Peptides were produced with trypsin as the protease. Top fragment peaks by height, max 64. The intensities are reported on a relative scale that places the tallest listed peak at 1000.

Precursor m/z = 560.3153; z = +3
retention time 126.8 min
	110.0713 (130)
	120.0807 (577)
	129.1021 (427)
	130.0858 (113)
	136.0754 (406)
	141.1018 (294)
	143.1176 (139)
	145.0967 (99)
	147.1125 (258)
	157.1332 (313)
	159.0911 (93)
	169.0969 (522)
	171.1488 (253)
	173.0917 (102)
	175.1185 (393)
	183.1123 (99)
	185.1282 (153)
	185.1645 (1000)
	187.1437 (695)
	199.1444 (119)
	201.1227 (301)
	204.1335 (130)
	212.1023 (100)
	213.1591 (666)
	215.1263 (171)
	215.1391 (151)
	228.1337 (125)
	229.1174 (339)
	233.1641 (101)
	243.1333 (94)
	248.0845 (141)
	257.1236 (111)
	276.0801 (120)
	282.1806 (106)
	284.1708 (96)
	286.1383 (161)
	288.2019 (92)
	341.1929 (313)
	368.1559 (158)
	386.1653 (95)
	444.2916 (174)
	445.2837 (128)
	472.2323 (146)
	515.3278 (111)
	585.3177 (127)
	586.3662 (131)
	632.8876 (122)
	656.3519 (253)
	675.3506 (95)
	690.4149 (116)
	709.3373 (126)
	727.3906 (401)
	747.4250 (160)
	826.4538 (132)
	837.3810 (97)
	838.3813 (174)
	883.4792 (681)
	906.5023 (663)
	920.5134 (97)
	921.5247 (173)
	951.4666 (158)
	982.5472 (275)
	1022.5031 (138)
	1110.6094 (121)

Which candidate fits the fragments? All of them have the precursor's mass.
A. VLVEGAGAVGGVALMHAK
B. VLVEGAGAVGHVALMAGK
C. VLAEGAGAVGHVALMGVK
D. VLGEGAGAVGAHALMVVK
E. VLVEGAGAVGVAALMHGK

VLVEGAGAVGVAALMHGK, candidate E.

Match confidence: near certain, 99%
Annotation:
| m/z | ion |
|---|---|
| 185.1645 | a2 |
| 883.4792 | y9 |
| 213.1591 | b2 |
| 129.1021 | y1-18 |
| 727.3906 | y7 |
| 341.1929 | y3 |
| 982.5472 | y10 |
| 147.1125 | y1 |
| 656.3519 | y6 |
| 286.1383 | internal VEG |
| 472.2323 | y4 |
| 826.4538 | y8 |
| 110.0713 | imm. H |
| 204.1335 | y2 |
| 585.3177 | y5 |
| 228.1337 | internal GAV |
| 1110.6094 | y12 |
| 130.0858 | y1-17 |
| 257.1236 | internal GAGA |
| 675.3506 | y15-18^2 |